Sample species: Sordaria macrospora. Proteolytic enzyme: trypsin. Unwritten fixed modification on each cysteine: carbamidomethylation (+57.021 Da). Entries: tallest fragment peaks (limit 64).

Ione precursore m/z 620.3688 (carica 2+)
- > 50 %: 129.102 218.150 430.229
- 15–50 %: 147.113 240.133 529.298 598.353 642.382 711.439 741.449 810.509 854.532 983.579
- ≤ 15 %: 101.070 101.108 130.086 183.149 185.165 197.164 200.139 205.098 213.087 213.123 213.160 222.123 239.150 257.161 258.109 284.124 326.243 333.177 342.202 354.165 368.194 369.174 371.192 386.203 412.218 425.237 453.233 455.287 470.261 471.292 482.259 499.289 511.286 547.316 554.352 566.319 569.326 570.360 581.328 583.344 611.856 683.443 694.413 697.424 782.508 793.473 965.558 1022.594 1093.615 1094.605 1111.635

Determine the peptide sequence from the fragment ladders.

At charge 2+, a precursor m/z of 620.3688 gives a neutral mass of 1238.723 Da.

y-ion series, C-terminus onward, starting at 19.018 (water plus a proton):
y1 147.113: +128.095 = K
y2 218.150: +71.037 = A
y3 333.177: +115.027 = D
y4 430.229: +97.052 = P
y5 529.298: +99.069 = V
y6 642.382: +113.084 = L/I
y7 741.449: +99.067 = V
y8 854.532: +113.083 = L/I
y9 983.579: +129.047 = E
y10 1111.635: +128.056 = Q
Last y ion to whole peptide (MH+): 128.10 = K

b ions in order from the N-terminus, measured from a proton (1.007):
b2 257.161: +256.154 = a mass that would fit K + Q
b3 386.203: +129.042 = E
b4 499.289: +113.086 = L/I
b5 598.353: +99.064 = V
b6 711.439: +113.086 = L/I
b7 810.509: +99.070 = V
b9 1022.594: +212.085 = a mass that would fit D + P
b10 1093.615: +71.021 = A
Gap from the last b ion to MH+ - H2O: 128.10 = K

So the match is KQELVIVPDAK, and its mass works out to 1238.723 Da. These steps cannot tell L from I.

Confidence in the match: very strong, 99%
Ions assigned: [(147.113, "y1 +K"), (218.150, "y2 +A"), (333.177, "y3 +D"), (430.229, "y4 +P"), (529.298, "y5 +V"), (642.382, "y6 +I"), (741.449, "y7 +V"), (854.532, "y8 +L"), (983.579, "y9 +E"), (1111.635, "y10 +Q"), (257.161, "b2 +KQ"), (386.203, "b3 +E"), (499.289, "b4 +L"), (598.353, "b5 +V"), (711.439, "b6 +I"), (810.509, "b7 +V"), (1022.594, "b9 +PD"), (1093.615, "b10 +A"), (547.316, "b10++"), (129.102, "y1-H2O"), (130.086, "y1-NH3"), (200.139, "y2-H2O"), (412.218, "y4-H2O"), (511.286, "y5-H2O"), (965.558, "y9-H2O"), (1094.605, "y10-NH3"), (239.150, "b2-H2O"), (240.133, "b2-NH3"), (368.194, "b3-H2O"), (369.174, "b3-NH3"), (482.259, "b4-NH3"), (581.328, "b5-NH3"), (694.413, "b6-NH3"), (793.473, "b7-NH3"), (101.108, "a1"), (471.292, "a4"), (570.360, "a5"), (683.443, "a6"), (782.508, "a7"), (611.856, "precursor-NH3++"), (185.165, "internal LV-CO"), (213.087, "internal PD"), (213.160, "internal LV"), (258.109, "internal QE"), (284.124, "internal PDA"), (326.243, "internal LVI"), (342.202, "internal ELV"), (371.192, "internal QEL"), (425.237, "internal IVPD"), (455.287, "internal ELVI"), (470.261, "internal QELV"), (101.070, "imm Q")]